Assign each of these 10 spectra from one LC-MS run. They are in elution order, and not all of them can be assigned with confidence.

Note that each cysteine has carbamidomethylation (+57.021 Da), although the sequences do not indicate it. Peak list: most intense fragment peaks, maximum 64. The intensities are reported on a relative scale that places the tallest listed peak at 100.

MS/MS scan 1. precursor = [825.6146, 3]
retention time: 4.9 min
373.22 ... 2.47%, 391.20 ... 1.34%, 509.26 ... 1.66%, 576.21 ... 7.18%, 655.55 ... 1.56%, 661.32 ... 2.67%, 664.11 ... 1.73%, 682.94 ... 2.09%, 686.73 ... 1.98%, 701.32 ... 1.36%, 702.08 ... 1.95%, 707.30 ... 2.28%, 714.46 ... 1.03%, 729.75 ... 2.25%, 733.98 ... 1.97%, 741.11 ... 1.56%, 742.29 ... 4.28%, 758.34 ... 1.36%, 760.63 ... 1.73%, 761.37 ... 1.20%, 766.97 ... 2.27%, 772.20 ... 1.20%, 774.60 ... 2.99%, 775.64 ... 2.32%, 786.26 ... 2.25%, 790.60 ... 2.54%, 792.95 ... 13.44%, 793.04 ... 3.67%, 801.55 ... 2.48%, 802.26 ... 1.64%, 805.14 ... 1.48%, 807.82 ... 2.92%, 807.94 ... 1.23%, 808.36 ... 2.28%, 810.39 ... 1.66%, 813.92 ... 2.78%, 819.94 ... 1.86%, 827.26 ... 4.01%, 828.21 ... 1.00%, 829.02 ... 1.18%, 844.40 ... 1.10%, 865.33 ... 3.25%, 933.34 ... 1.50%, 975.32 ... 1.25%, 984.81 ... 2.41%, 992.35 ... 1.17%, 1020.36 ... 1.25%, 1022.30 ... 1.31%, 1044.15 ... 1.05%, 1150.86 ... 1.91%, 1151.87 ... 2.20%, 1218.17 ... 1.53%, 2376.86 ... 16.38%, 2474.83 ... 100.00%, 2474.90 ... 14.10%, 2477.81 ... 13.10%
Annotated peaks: -
Best candidate: no peptide assigned

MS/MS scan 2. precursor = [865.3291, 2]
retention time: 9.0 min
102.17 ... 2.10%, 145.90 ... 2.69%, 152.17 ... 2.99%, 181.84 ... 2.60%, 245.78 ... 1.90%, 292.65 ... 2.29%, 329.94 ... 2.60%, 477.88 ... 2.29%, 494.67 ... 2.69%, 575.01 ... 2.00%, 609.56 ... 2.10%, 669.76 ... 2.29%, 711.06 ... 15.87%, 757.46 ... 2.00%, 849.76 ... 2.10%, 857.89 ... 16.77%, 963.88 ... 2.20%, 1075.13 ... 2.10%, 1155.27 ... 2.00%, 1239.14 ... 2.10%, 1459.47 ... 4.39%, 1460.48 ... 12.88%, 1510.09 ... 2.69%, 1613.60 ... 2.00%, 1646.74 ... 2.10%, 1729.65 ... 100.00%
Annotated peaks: -
Best candidate: no peptide assigned

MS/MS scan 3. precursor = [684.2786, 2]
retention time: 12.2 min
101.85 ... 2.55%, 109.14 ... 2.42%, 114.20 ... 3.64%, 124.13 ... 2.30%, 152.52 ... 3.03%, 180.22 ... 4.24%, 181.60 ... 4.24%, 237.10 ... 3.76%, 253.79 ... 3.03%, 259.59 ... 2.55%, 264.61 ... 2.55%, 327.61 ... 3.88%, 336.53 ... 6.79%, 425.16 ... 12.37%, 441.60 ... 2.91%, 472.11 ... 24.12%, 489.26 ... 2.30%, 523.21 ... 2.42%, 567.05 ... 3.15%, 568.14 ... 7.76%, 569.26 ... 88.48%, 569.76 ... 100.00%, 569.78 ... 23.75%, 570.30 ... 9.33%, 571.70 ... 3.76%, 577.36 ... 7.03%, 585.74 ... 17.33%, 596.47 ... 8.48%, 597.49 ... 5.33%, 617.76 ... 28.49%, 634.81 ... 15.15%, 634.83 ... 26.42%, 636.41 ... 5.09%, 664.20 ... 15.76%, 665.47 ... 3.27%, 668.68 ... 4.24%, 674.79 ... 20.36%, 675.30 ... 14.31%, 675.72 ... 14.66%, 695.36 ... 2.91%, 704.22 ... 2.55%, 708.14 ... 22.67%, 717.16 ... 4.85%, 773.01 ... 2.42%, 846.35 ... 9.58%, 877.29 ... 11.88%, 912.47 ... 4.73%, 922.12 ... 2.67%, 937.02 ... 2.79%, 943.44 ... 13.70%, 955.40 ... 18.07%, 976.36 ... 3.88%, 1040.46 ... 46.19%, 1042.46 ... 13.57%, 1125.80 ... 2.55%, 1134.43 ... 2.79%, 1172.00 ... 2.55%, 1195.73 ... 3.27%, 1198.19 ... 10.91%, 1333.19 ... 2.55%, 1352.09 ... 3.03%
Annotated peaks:
846.35	y7
1040.46	y9 +PP
569.26	y10^2 +P
425.16	b4
617.76	y11-18^2
569.76	y10^2 13C
Best candidate: DDPPPPEDDENK (very low)

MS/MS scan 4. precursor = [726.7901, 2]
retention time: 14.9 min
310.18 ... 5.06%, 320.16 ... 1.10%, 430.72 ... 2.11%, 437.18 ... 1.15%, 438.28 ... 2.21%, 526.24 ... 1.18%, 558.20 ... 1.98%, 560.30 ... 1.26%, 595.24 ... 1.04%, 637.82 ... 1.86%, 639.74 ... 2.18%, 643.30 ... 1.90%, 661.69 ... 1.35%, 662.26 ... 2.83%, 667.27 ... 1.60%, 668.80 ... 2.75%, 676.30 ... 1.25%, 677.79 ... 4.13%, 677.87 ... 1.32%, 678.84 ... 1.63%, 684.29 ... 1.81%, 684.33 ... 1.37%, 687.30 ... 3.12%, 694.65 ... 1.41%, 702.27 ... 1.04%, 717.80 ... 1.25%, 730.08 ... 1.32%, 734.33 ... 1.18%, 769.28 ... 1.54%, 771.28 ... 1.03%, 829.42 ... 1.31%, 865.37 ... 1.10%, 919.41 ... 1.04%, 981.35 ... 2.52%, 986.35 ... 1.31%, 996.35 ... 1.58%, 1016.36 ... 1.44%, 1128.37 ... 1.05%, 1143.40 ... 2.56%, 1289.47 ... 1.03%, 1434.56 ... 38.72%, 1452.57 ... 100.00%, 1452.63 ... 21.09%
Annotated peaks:
310.18	y2 +YK
526.24	y4 +SE
769.28	y5 +Y(+79.97)
981.35	y7 +PD
662.26	y10^2 +GRE
684.29	b6
1143.40	b9 +Y(+79.97)SE
667.27	b6-17
996.35	b8-18
677.79	precursor-98^2
1452.57	precursor
Best candidate: EGREPDY(+79.97)SEYK (fairly high)
Modifications: phosphorylation on Y7
Elemental formula: C59H86N15O26P
Calculated mass: 1451.5606 Da
From protein: SURP and G-patch domain-containing protein 1 (SUGP1, Q8IWZ8)
Protein's organism: Homo sapiens
Stretches of unproven order: G2-E4, P5-D6, S8-E9, Y10-K11

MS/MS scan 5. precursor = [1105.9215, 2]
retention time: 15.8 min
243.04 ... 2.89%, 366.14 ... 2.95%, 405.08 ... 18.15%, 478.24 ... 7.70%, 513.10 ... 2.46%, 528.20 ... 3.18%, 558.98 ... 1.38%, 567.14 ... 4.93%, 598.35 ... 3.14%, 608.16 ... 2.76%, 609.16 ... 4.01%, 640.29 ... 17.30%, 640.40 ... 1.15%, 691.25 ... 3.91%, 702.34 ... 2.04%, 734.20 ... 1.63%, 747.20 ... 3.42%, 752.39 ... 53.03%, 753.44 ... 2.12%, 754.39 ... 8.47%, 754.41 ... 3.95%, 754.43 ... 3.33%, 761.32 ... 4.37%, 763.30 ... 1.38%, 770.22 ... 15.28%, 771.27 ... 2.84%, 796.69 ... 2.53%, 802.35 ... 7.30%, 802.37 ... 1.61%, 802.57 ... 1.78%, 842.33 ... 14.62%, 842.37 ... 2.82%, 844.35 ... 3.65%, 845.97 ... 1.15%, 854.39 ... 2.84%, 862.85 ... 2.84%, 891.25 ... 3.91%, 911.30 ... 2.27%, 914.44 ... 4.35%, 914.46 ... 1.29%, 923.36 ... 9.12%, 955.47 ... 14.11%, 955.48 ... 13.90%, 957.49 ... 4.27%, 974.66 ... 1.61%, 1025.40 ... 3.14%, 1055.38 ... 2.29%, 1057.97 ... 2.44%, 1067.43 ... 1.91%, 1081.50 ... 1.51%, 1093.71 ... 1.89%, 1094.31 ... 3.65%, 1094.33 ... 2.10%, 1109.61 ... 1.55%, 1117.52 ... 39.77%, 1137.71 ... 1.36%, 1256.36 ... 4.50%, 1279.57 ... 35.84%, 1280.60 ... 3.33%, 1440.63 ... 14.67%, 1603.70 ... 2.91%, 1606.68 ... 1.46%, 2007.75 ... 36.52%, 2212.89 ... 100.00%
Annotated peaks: -
Best candidate: no confident match

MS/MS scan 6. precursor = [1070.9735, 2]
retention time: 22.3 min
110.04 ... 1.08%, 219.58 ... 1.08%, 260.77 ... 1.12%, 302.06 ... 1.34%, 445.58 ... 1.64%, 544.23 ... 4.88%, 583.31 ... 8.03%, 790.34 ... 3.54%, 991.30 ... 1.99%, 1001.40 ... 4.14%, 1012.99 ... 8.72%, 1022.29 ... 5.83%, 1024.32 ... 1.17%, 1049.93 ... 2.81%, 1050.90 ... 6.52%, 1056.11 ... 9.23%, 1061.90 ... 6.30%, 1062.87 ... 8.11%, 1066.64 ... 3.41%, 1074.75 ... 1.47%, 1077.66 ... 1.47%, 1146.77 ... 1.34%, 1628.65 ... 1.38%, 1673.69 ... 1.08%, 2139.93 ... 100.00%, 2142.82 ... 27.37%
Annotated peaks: -
Best candidate: no confident match

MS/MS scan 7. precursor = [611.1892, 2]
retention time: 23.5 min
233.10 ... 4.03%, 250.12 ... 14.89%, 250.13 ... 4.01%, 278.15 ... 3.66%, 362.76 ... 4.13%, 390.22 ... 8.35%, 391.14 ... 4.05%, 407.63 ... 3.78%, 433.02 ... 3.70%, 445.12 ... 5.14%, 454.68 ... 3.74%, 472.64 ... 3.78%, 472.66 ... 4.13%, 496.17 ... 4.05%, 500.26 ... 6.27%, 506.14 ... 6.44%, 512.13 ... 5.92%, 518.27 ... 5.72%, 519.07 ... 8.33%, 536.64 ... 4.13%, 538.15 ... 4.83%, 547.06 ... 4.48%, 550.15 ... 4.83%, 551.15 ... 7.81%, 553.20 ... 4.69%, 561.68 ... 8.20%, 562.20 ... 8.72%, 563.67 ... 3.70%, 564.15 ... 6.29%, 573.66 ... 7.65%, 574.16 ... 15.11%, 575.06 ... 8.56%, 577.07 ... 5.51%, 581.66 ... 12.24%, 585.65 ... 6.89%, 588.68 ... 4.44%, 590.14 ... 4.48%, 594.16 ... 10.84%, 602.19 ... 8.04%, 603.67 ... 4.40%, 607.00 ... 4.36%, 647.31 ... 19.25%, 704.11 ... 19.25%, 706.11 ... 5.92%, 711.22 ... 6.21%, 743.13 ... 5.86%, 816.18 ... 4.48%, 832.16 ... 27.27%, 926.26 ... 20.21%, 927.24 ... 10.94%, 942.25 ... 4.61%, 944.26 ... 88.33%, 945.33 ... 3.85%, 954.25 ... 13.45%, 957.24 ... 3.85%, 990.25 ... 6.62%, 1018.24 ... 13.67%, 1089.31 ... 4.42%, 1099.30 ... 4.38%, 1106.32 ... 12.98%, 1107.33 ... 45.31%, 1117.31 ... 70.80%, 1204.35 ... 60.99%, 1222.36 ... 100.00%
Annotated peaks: -
Best candidate: unassigned

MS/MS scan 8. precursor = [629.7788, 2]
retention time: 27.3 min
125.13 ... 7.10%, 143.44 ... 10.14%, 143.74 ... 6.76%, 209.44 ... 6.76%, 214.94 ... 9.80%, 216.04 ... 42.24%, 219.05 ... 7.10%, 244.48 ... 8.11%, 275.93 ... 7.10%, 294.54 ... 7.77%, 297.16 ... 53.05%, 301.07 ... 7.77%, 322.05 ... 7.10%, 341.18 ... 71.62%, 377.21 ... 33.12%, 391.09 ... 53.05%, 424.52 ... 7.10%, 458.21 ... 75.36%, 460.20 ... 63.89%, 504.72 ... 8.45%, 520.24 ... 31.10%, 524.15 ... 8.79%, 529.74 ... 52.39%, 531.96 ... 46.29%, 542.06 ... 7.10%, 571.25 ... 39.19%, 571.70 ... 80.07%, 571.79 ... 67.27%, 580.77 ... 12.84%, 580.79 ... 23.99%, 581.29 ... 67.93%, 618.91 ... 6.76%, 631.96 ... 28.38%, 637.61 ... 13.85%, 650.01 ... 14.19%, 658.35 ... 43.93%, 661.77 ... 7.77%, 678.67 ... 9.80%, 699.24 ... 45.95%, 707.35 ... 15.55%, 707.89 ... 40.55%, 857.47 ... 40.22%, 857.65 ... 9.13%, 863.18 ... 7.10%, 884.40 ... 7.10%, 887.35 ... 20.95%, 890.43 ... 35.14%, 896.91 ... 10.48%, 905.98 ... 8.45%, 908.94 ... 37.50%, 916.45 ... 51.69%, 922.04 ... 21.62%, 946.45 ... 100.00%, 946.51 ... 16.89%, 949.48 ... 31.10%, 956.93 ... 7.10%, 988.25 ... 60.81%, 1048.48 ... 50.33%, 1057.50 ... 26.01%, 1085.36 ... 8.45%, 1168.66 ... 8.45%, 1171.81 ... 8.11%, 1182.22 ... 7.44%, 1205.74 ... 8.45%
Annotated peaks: -
Best candidate: none found

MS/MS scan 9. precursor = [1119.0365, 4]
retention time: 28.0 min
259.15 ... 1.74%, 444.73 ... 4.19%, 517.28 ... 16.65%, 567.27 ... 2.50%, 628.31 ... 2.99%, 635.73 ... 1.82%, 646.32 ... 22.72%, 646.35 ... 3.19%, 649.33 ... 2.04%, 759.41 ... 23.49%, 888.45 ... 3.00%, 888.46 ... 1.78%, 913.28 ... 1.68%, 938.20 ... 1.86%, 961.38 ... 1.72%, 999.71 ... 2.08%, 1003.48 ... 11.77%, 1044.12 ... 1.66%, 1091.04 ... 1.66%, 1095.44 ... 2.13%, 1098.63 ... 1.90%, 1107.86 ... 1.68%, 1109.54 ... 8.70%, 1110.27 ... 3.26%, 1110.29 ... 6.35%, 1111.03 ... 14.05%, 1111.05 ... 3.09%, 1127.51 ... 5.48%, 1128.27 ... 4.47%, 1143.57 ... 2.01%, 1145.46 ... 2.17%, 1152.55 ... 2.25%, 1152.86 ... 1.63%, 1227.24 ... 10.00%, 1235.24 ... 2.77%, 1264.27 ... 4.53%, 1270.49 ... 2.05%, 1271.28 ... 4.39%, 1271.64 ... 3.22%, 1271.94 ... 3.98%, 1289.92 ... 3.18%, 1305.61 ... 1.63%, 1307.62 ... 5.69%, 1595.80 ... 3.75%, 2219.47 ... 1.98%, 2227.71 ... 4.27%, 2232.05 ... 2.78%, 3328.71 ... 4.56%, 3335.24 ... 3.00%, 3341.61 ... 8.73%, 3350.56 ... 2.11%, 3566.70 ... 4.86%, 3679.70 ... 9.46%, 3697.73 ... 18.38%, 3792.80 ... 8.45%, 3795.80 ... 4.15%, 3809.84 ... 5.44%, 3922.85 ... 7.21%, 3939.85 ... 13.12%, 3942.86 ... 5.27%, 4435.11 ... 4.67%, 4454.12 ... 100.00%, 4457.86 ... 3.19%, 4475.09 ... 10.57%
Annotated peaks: -
Best candidate: not identified

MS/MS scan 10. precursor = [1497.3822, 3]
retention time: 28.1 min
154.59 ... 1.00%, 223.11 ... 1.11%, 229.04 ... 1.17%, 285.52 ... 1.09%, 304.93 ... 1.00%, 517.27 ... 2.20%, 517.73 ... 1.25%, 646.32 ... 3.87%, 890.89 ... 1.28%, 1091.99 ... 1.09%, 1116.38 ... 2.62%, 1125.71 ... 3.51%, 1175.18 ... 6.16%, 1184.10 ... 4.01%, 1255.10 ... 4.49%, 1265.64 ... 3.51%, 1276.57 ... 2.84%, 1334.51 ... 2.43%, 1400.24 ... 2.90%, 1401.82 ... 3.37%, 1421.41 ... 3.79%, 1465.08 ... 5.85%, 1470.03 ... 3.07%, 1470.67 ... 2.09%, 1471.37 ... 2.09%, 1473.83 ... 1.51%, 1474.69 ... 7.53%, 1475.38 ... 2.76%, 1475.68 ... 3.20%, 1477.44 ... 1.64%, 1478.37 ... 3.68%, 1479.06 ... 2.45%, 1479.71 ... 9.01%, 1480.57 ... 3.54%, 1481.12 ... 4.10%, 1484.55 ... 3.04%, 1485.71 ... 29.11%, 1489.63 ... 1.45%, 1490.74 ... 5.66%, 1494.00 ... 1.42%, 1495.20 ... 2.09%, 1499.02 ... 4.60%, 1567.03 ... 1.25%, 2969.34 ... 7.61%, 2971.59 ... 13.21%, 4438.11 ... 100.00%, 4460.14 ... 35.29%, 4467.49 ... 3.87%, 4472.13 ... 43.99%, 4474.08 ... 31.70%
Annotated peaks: -
Best candidate: no confident match

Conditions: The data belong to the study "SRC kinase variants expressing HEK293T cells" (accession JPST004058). organism=Homo sapiens. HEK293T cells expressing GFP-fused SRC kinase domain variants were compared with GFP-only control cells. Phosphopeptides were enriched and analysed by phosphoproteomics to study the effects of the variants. Experimental condition: strain: HEK293T; material: cell lysate; extract: TiO2 phosphopeptide enrichment. The sample was digested using trypsin.